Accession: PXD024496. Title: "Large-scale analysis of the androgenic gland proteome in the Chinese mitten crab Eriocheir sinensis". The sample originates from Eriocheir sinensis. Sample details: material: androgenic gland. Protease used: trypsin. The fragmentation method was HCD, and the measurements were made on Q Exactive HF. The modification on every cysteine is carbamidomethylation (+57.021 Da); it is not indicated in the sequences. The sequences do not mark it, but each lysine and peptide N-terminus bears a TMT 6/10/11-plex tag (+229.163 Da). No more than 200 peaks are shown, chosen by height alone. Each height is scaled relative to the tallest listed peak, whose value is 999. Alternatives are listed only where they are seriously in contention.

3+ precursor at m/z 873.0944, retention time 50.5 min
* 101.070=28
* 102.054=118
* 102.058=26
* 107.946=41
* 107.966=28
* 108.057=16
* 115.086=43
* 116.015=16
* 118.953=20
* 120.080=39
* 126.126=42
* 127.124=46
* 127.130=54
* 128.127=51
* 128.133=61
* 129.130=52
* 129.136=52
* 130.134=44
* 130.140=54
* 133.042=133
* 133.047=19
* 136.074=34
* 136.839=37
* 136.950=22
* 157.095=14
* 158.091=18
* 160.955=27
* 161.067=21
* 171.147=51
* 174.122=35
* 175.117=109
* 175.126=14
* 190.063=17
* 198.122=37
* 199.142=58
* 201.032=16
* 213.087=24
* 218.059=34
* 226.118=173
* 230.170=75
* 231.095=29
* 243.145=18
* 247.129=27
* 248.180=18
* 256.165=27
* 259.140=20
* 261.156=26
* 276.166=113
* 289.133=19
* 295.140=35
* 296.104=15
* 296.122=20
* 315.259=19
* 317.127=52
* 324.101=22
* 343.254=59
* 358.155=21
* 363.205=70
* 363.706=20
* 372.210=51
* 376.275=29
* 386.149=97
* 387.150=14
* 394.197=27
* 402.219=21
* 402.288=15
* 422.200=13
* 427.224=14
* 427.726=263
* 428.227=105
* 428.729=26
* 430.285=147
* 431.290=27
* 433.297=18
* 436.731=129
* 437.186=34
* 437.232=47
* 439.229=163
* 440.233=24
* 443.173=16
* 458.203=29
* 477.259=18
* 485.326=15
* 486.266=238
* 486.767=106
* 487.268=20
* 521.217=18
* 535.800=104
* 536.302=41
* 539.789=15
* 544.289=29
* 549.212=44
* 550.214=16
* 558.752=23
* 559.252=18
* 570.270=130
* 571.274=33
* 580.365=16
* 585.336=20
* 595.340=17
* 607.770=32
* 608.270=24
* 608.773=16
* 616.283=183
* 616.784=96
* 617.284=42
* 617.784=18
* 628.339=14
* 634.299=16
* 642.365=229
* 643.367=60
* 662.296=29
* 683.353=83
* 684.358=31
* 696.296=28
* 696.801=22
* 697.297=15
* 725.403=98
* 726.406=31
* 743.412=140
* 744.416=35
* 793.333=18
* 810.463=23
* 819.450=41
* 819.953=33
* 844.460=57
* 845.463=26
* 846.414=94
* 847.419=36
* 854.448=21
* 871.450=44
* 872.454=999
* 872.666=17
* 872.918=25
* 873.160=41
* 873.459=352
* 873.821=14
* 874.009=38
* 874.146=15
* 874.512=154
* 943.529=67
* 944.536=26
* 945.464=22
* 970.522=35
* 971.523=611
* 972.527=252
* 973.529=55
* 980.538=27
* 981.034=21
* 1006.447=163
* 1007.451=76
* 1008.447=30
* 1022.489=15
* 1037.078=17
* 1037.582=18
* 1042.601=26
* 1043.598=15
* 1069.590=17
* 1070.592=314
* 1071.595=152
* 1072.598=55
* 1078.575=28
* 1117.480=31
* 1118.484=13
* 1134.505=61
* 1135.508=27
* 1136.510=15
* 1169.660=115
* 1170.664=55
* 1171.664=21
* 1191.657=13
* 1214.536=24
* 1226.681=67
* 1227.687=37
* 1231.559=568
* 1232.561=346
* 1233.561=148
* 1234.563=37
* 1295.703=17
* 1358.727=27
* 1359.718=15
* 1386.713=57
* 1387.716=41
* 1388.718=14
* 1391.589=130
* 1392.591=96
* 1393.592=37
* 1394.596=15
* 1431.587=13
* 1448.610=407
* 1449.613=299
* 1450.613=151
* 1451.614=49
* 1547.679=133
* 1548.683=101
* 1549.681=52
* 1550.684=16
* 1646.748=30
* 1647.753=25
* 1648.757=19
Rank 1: LSPDTEVVVGCPQCYLMYTR (prob. 0.99)
Formula: C111[13C]4H182N27[15N]O35S3
Monoisotopic mass: 2616.2589 Da
Matched intensity: 68%
Bond coverage: 17 of 19
Protein: Triosephosphate isomerase (E2IQA7)
Measured neutral mass: 2616.261 Da
Cleavage: one end was not made by the enzyme
Order not fixed by the main ion series: P3-D4, E6-V7
Interpreted peaks: immonium Q at 101.070, immonium E at 102.054, reporter ion at 126.126, reporter ion at 127.124, reporter ion at 127.130, reporter ion at 128.127, reporter ion at 128.133, reporter ion at 129.130, reporter ion at 129.136, reporter ion at 130.134, reporter ion at 130.140, immonium C(cam) at 133.042, immonium Y at 136.074, int. VG at 157.095, y(1)-NH3 at 158.091, int. VV-CO at 171.147, y(1) at 175.117, int. GC-CO at 190.063, int. PQ-CO at 198.122, int. VV at 199.142, int. PD at 213.087, int. GC at 218.059, int. PQ at 226.118, whole tag at 230.170, int. TE at 231.095, int. VVG at 256.165, y(2)-NH3 at 259.140, y(2) at 276.166, int. CY-CO at 296.104, a(1) at 315.259, int. VGC at 317.127, int. CY at 324.101, b(1) at 343.254, int. CPQ at 386.149, int. CPQ+i at 387.150, a(2) at 402.288, y(3)-NH3 at 422.200, b(2) at 430.285, b(2)+i at 431.290, int. CYL at 437.186, y(3) at 439.229, y(3)+i at 440.233, int. GCPQ at 443.173, int. PQCY at 549.212, int. PQCY+i at 550.214, y(8)-H2O(2+) at 558.752, y(8)-H2O(2+)+i at 559.252, y(4) at 570.270, y(4)+i at 571.274, y(9)-NH3(2+) at 607.770, y(9)-NH3(2+)+i at 608.270, y(9)-NH3(2+)+2i at 608.773, y(9)(2+) at 616.283, y(9)(2+)+i at 616.784, y(9)(2+)+2i at 617.284, y(9)(2+)+3i at 617.784, b(4) at 642.365, b(4)+i at 643.367, int. PQCYL at 662.296, y(5) at 683.353, y(5)+i at 684.358, y(10)(2+) at 696.296, y(10)(2+)+i at 696.801, y(10)(2+)+2i at 697.297, b(5)-H2O at 725.403, b(5)-H2O+i at 726.406, b(5) at 743.412, b(5)+i at 744.416, int. PQCYLM at 793.333, y(6) at 846.414, y(6)+i at 847.419, b(6)-H2O at 854.448, a(7) at 943.529, a(7)+i at 944.536, b(7) at 971.523, b(7)+i at 972.527, b(7)+2i at 973.529, y(7) at 1006.447, y(7)+i at 1007.451, y(7)+2i at 1008.447, a(8) at 1042.601, a(8)+i at 1043.598, b(8) at 1070.592, b(8)+i at 1071.595, b(8)+2i at 1072.598, y(8)-NH3 at 1117.480, y(8)-NH3+i at 1118.484, y(8) at 1134.505, y(8)+i at 1135.508, y(8)+2i at 1136.510, b(9) at 1169.660, b(9)+i at 1170.664, b(9)+2i at 1171.664, y(9)-NH3 at 1214.536, b(10) at 1226.681, b(10)+i at 1227.687, y(9) at 1231.559, y(9)+i at 1232.561, y(9)+2i at 1233.561, y(9)+3i at 1234.563, b(11) at 1386.713, b(11)+i at 1387.716, b(11)+2i at 1388.718, y(10) at 1391.589, y(10)+i at 1392.591, y(10)+2i at 1393.592, y(10)+3i at 1394.596, y(11)-NH3 at 1431.587, y(11) at 1448.610, y(11)+i at 1449.613, y(11)+2i at 1450.613, y(11)+3i at 1451.614, y(12) at 1547.679, y(12)+i at 1548.683, y(12)+2i at 1549.681, y(12)+3i at 1550.684, y(13) at 1646.748, y(13)+i at 1647.753, y(13)+2i at 1648.757